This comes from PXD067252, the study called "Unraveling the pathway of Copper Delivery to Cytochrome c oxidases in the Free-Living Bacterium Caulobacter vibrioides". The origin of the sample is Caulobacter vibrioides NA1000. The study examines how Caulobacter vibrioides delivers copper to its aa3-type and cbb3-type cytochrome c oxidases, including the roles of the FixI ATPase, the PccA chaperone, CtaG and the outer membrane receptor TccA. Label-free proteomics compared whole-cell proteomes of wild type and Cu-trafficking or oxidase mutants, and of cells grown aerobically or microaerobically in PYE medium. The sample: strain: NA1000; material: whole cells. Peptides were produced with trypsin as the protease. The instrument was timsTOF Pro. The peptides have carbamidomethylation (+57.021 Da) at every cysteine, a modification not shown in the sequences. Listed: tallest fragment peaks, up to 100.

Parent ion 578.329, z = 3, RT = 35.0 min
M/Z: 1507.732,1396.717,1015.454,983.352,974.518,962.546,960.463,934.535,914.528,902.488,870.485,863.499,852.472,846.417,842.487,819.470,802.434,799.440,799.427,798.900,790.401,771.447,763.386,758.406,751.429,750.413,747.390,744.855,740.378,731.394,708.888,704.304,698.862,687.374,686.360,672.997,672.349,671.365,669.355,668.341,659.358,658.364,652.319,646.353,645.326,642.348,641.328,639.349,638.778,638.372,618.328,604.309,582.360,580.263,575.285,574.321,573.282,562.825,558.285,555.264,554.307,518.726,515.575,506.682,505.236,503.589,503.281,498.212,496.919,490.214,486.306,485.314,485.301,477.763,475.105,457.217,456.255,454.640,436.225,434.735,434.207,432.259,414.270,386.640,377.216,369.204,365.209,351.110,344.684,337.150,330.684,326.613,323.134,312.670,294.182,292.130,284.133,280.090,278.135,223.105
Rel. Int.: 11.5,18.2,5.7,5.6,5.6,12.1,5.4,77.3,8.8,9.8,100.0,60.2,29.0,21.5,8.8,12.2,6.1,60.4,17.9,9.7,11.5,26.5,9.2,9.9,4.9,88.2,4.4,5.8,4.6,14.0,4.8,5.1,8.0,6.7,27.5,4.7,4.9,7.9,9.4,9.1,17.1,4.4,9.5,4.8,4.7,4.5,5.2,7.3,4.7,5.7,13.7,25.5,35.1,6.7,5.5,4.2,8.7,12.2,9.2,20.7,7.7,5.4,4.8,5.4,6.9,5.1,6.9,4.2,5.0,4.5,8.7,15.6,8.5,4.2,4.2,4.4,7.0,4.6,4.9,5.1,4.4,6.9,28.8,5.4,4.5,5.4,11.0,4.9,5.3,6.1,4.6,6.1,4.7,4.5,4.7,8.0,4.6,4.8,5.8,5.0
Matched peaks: y4 = 414.270, y5 = 485.314, y6 = 582.360, y8 = 750.413, y9 = 863.499, y9²⁺ = 432.259, y10 = 934.535, b5 = 573.282, b6 = 686.360, b7 = 799.440, b8 = 870.485, b14²⁺ = 708.888, b5-H2O = 555.264, b5-H2O²⁺ = 278.135, b6-H2O = 668.341, b8-H2O = 852.472, a6 = 658.364, a7 = 771.447, a8 = 842.487, int(D[-18.0106]APA) = 337.150
ID: KGHYSLLAID[-18.0106]APAPAVK (confidence 90%)
Modified residues: dehydration on D10 | Calculated mass: 1731.9672 Da | Source protein: Small ribosomal subunit protein bS6 (rpsF, B8GVN6) | Residues: 57-73 | Measured neutral mass: 1731.965 Da